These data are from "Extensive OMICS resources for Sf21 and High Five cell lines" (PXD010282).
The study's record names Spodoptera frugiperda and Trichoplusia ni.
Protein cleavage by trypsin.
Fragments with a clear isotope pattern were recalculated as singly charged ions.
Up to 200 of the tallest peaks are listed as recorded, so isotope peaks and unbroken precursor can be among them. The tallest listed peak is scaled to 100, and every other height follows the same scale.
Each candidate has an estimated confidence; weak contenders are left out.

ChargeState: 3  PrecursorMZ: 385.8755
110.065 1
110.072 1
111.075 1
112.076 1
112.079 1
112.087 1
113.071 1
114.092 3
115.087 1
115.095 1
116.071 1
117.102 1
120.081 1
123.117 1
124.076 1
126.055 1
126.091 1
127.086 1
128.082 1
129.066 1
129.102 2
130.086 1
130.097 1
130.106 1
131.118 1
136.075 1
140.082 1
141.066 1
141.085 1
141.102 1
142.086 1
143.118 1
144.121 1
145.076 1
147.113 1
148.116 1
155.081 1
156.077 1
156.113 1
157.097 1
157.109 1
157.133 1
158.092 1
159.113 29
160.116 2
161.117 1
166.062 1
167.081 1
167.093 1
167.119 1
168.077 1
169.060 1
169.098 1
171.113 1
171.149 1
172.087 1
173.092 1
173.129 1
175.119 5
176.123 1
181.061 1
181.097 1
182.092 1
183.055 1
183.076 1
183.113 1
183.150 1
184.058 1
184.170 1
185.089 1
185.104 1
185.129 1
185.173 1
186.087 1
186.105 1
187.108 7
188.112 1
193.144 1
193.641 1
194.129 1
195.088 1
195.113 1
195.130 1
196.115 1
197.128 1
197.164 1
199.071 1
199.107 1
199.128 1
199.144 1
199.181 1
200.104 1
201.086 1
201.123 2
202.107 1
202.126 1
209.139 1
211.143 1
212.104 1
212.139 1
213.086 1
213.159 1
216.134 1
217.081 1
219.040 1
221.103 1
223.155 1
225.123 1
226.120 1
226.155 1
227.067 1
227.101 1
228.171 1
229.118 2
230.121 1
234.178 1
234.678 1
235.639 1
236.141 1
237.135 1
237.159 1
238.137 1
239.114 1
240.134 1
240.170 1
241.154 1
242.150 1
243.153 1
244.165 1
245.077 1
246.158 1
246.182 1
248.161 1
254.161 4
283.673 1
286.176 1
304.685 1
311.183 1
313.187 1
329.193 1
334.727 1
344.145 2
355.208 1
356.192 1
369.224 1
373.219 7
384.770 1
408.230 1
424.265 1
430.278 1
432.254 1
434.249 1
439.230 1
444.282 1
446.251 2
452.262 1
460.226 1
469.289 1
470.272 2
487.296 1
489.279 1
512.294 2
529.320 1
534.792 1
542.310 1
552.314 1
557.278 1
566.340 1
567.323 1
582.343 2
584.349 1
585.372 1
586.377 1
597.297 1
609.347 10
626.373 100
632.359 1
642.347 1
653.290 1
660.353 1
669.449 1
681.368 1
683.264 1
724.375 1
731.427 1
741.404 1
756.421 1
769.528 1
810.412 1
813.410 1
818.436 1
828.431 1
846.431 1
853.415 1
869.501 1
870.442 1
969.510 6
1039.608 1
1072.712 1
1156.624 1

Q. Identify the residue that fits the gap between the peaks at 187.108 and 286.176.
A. Gap of 99.068 observed, consistent with residue mass 99.068 for valine (V).

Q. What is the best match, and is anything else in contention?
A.
  SVVEDPRPTR (confidence 99%)

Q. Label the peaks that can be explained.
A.
112.087 immonium R-17
157.109 y1-18
158.092 y1-17
159.113 a2
160.116 a2 M+1
161.117 a2 M+2
169.098 b2-18
171.113 int. PT-28
171.149 int. VV-28
175.119 y1
176.123 y1 M+1
181.097 int. PT-18
187.108 b2
188.112 b2 M+1
199.107 int. PT
199.144 int. VV
201.123 int. VE-28
202.126 int. VE-28 M+1
213.086 int. DP
217.081 int. ED-28
227.067 int. ED-18
229.118 int. VE
230.121 int. VE M+1
245.077 int. ED
254.161 int. PR
286.176 b3
304.685 y5-18(2+)
344.145 int. VED
355.208 y3-18
356.192 y3-17
373.219 y3
452.262 int. PRPT
512.294 y4-17
529.320 y4
534.792 y9(2+)
609.347 y5-17
626.373 y5
724.375 y6-17
741.404 y6
853.415 y7-17
870.442 y7
969.510 y8

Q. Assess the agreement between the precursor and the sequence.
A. By calculation the m/z is 385.8754, which means an error of +0.2 ppm.

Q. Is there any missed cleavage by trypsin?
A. No missed sites.

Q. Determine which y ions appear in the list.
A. y1, y3, y4, y5, y6, y7, y8 and y9.